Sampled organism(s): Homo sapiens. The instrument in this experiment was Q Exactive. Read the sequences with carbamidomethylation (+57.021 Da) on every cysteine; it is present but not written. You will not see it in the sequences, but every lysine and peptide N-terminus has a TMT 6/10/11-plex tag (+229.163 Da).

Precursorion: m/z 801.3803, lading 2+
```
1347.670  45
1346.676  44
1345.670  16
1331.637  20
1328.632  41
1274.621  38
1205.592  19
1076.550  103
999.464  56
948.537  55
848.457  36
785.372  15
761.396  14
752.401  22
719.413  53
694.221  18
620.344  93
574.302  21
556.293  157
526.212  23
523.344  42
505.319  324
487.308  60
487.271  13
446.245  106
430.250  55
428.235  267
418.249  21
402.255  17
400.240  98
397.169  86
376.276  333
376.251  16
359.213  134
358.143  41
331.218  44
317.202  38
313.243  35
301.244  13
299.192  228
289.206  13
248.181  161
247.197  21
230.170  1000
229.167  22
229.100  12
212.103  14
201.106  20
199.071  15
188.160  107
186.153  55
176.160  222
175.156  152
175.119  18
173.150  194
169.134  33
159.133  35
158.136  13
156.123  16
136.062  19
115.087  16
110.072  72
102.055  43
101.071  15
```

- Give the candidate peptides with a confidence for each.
  S[+79.9663]EPMEVDEK
How sure: near certain

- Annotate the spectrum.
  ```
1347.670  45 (unknown)
1346.676  44 (unknown)
1345.670  16 (unknown)
1331.637  20 (unknown)
1328.632  41 (unknown)
1274.621  38 (unknown)
1205.592  19 (y8+)
1076.550  103 (y7+)
999.464  56 (b7-H3PO4+)
948.537  55 (unknown)
848.457  36 (y5+)
785.372  15 (b5-H3PO4+)
761.396  14 (unknown)
752.401  22 (unknown)
719.413  53 (y4+)
694.221  18 (unknown)
620.344  93 (y3+)
574.302  21 (unknown)
556.293  157 (unknown)
526.212  23 (b2+)
523.344  42 (unknown)
505.319  324 (y2+)
487.308  60 (y2-H2O+)
487.271  13 (unknown)
446.245  106 (unknown)
430.250  55 (unknown)
428.235  267 (b2-H3PO4+)
418.249  21 (unknown)
402.255  17 (unknown)
400.240  98 (unknown)
397.169  86 (b1+)
376.276  333 (y1+)
376.251  16 (unknown)
359.213  134 (unknown)
358.143  41 (internal EPM)
331.218  44 (unknown)
317.202  38 (unknown)
313.243  35 (unknown)
301.244  13 (unknown)
299.192  228 (unknown)
289.206  13 (unknown)
248.181  161 (unknown)
247.197  21 (unknown)
230.170  1000 (intact tag)
229.167  22 (unknown)
229.100  12 (unknown)
212.103  14 (unknown)
201.106  20 (unknown)
199.071  15 (unknown)
188.160  107 (unknown)
186.153  55 (unknown)
176.160  222 (unknown)
175.156  152 (unknown)
175.119  18 (unknown)
173.150  194 (unknown)
169.134  33 (unknown)
159.133  35 (unknown)
158.136  13 (unknown)
156.123  16 (unknown)
136.062  19 (unknown)
115.087  16 (unknown)
110.072  72 (unknown)
102.055  43 (immonium E)
101.071  15 (unknown)
```